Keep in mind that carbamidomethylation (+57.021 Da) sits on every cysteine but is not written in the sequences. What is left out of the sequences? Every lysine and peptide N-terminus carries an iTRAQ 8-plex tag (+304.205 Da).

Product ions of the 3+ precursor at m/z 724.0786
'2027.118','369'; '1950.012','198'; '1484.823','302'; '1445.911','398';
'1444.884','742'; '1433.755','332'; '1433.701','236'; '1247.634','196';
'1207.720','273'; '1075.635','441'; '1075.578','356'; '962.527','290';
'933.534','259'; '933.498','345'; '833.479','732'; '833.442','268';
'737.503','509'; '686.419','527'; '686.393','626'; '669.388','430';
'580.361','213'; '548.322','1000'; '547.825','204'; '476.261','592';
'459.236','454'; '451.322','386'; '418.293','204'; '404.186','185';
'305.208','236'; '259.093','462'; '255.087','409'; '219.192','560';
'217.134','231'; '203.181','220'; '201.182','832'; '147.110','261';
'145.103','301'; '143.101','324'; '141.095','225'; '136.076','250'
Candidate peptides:
#1 KWGDIEFPLPFGR [almost certain, 99%]
Calculated mass: 2169.2196 Da | Share of listed intensity explained: 39% | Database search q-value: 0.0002 | Taxon: Arachis hypogaea | Residues the ladder does not order: G3-D4, P8-L9, P10-R13
Peak identities:
476.261,y4
686.393,y6
833.479,y7
962.527,y8
1075.578,y9
1247.634,y11
1433.701,y12
737.503,b1
548.322,b4 2+
669.388,b6 2+
1484.823,b7
459.236,y4-NH3
305.208,tag ion

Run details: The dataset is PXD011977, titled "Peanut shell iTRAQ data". Sample organism: Arachis hypogaea. Sample details: run type: fraction series; material: shell; extract: high-pH reversed-phase peptide fraction; itraq channels: mixed treatment conditions. Peptides were produced with trypsin as the protease. Measurements were performed with TripleTOF 5600 as the instrument.